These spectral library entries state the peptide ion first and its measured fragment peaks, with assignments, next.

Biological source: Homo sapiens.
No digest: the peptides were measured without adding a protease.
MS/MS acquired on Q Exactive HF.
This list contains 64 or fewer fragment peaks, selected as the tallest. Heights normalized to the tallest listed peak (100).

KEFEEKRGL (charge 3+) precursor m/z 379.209
83.655	3	?
83.661	4	?
83.668	8	?
83.674	6	?
84.045	4	imm(E-H2O)
84.082	44	imm(K-NH3)
86.097	43	imm(L/I)
101.072	4	?
102.056	4	imm(E)
110.072	7	?
120.081	6	imm(F)
129.103	14	?
130.718	4	?
130.726	3	?
130.731	12	?
130.741	4	?
132.102	29	y1
136.076	53	?
173.129	5	?
292.680	10	y5-H2O²⁺
300.135	3	?
301.686	4	y5²⁺
303.677	3	?
311.204	4	?
314.862	3	?
320.160	5	?
320.539	3	?
329.870	5	?
335.838	8	?
345.226	3	y3
357.898	6	?
367.893	4	?
402.254	3	?
409.220	4	?
419.684	9	?
420.715	3	?
439.242	3	?
452.777	3	?
466.301	3	?
467.278	3	?
473.322	6	y4
480.303	4	?
488.253	3	?
493.799	3	?
502.812	3	?
503.255	4	?
522.305	3	?
602.364	4	y5
731.408	5	y6
823.397	5	?
878.475	11	y7
886.538	8	?
958.595	25	?
975.623	100	?
989.508	36	y8-H2O
1003.616	29	?
1007.517	26	y8
1021.631	20	?
1022.525	5	?
1088.707	34	?
1116.680	16	?
1118.586	62	?
1134.715	83	?
1136.609	6	?
Assignment confidence: 99%

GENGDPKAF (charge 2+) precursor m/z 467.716
70.066	10	imm(P)
83.657	5	?
83.663	6	?
83.669	19	?
83.677	9	?
84.045	6	imm(E-H2O)
84.082	4	imm(K-NH3)
86.097	7	?
87.056	18	imm(N)
102.056	9	imm(E)
110.072	6	?
115.087	4	?
120.081	17	imm(F)
129.103	20	?
130.719	5	?
130.725	7	?
130.730	6	?
130.736	17	?
130.745	11	?
130.758	5	?
131.082	33	?
133.086	8	?
136.076	5	?
141.066	28	?
155.082	7	?
159.077	54	a2
159.084	5	?
166.087	21	y1
172.072	10	?
173.093	14	?
183.077	3	?
187.072	37	b2
201.088	9	?
210.518	7	?
226.120	4	?
226.156	55	?
237.124	5	y2
254.114	7	?
258.110	3	?
264.374	4	?
286.178	5	?
297.193	8	int(PKA)
311.136	4	?
312.335	3	?
352.412	3	?
357.660	5	?
365.218	8	y3
367.140	14	?
371.227	25	?
377.197	6	?
437.764	4	?
438.126	5	?
439.191	5	?
456.264	4	?
462.272	100	y4
474.208	6	?
476.265	38	?
522.965	6	?
605.310	10	?
653.650	5	?
662.329	17	?
730.352	9	y7-H2O
733.369	10	?
748.364	10	y7
Assignment confidence: 99%

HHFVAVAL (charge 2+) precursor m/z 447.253
69.071	4	?
71.086	2	?
72.082	80	imm(V)
73.048	4	?
83.717	5	?
83.722	5	?
84.082	7	?
85.102	3	?
86.097	100	imm(L/I)
89.061	2	?
91.058	9	?
110.072	13	imm(H)
120.081	89	imm(F)
129.103	5	?
130.795	2	?
130.805	3	?
130.811	5	?
130.818	3	?
132.102	25	y1
136.076	2	?
139.076	2	?
139.124	7	?
143.118	4	int(VA-CO)
149.024	15	?
149.046	4	?
157.134	4	?
165.092	2	?
167.034	3	?
167.056	4	?
171.113	2	int(VA)
173.129	27	?
201.124	58	?
203.140	15	y2
209.362	4	?
219.150	11	?
221.105	2	?
225.099	10	?
249.099	3	?
251.151	2	?
258.100	3	?
275.126	12	b2
303.171	10	?
338.183	7	?
348.193	16	?
359.029	6	?
361.027	39	?
404.184	4	b3-H2O
422.194	4	b3
429.156	2	?
429.190	3	?
431.089	2	?
455.241	3	int(HFVA)
510.234	3	?
521.264	4	b4
523.240	3	?
550.205	2	?
553.276	2	?
581.269	10	?
592.300	15	b5
652.342	3	?
680.339	8	?
685.028	5	?
691.369	3	b6
719.051	9	?
Assignment confidence: 99%

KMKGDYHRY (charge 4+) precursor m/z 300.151
83.697	6	?
84.081	100	imm(K-NH3)
86.097	3	?
88.040	2	imm(D)
91.055	2	?
100.113	4	?
104.054	10	imm(M)
113.060	4	?
127.051	5	?
129.103	24	?
130.777	2	?
130.791	6	?
130.799	2	?
134.118	4	?
136.076	24	imm(Y)
154.086	2	?
155.118	3	?
167.118	3	?
169.123	2	?
172.144	2	?
173.082	3	?
175.119	3	?
182.082	1	y1
183.102	1	?
183.113	1	?
187.028	2	?
189.034	2	?
191.050	2	?
205.039	1	?
207.045	4	?
209.302	3	?
215.122	4	?
219.123	10	?
239.086	1	?
240.123	2	?
242.139	2	?
243.117	2	b2-NH3
251.103	2	?
257.097	7	?
264.123	2	?
264.160	5	?
282.097	3	?
282.134	10	?
282.170	9	?
283.078	2	?
294.168	2	?
298.214	3	?
319.097	2	?
338.183	7	y2
388.198	1	?
432.193	2	int(MKGD)
475.242	20	y3
523.143	1	?
601.166	11	?
629.281	1	?
638.304	13	y4
647.284	2	?
709.051	2	?
762.239	1	?
810.352	12	y6
938.449	3	y7
1218.421	2	?
Assignment confidence: 99%

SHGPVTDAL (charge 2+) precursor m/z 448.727
70.066	20	imm(P)
72.082	20	imm(V)
74.061	9	imm(T)
83.710	14	?
83.716	13	?
83.723	8	?
84.045	7	?
84.081	19	?
86.097	100	imm(L/I)
88.040	6	imm(D)
101.071	4	?
102.056	4	?
109.077	4	?
120.081	6	?
123.081	4	?
127.087	4	?
129.102	19	?
130.770	3	?
130.780	3	?
130.794	7	?
130.803	10	?
130.809	11	?
130.820	8	?
132.102	52	y1
134.972	3	?
135.003	3	?
136.076	18	?
150.027	3	?
152.619	2	?
165.055	9	?
175.090	6	?
182.081	13	?
187.071	6	int(DA)
201.124	4	int(VT)
203.139	11	y2
208.829	9	?
208.841	4	?
217.082	6	int(TD)
219.135	13	?
225.098	18	b2
229.638	4	?
242.114	3	?
254.151	3	int(GPV)
282.120	10	b3
284.328	3	?
288.118	3	int(TDA)
297.039	8	?
319.414	3	?
355.198	4	int(GPVT)
363.021	7	?
402.649	3	?
403.137	4	?
431.133	5	?
431.168	4	?
470.223	4	?
478.241	15	b5
505.656	4	?
523.233	6	?
595.401	5	?
642.152	4	?
694.315	10	b7
897.457	17	?
914.660	5	?
Assignment confidence: 99%